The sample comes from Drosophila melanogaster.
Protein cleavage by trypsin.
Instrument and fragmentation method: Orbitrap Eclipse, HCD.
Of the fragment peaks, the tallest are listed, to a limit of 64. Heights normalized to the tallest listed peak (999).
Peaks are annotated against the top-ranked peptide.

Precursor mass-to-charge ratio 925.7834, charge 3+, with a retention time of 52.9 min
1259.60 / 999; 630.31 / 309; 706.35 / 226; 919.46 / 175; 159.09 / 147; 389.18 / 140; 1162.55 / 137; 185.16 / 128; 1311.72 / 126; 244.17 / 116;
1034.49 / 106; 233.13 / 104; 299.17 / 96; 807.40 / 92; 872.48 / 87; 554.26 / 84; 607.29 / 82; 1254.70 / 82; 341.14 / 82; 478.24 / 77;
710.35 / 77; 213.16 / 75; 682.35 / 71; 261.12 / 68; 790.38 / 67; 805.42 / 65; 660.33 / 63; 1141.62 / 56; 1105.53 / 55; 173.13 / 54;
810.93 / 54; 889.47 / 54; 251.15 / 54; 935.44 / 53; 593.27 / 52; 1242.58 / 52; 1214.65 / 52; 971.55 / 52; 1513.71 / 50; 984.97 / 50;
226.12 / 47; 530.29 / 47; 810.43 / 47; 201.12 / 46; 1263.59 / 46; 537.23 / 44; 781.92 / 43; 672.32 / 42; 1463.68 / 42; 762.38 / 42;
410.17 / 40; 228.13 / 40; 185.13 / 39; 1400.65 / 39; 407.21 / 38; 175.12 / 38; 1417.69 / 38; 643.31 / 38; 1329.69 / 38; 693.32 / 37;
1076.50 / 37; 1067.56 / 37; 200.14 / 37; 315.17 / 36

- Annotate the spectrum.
  y1+ +R 175.12
y3+ +TM 407.21
y4+ +A 478.24
y5+ +E 607.29
y6+ +V 706.35
y7+ +V 805.42
y8+ +N 919.46
y9+ +D 1034.49
y10+ +A 1105.53
y11+ +G 1162.55
y12++ +P 630.31
y20++ 984.97
b2+ +LA 185.13
b3+ +N 299.17
b6+ +VDF 660.33
b7+ +F 807.40
b12+ 1259.60
b6-NH3+ 643.31
b7-NH3+ 790.38
b12-NH3+ 1242.58
b14-NH3+ 1400.65
internal PGA 226.12
internal PGAD 341.14
internal DFF 410.17
internal PNGPST 554.26

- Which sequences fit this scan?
  LANVDFFPNGPSTGVPGADNVVEATMR
How sure: 99%

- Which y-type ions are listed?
  y1, y3, y4, y5, y6, y7, y8, y9, y10, y11, y12 and y20.

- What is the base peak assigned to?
  What appears at m/z 1259.60 is b12+, namely the first 12 residues (LANVDFFPNGPS), charge 1+.

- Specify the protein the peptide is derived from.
  Vitellogenin-2 (Yp2, P02844), residues 323 to 349 (other genes whose proteins hold it: 1).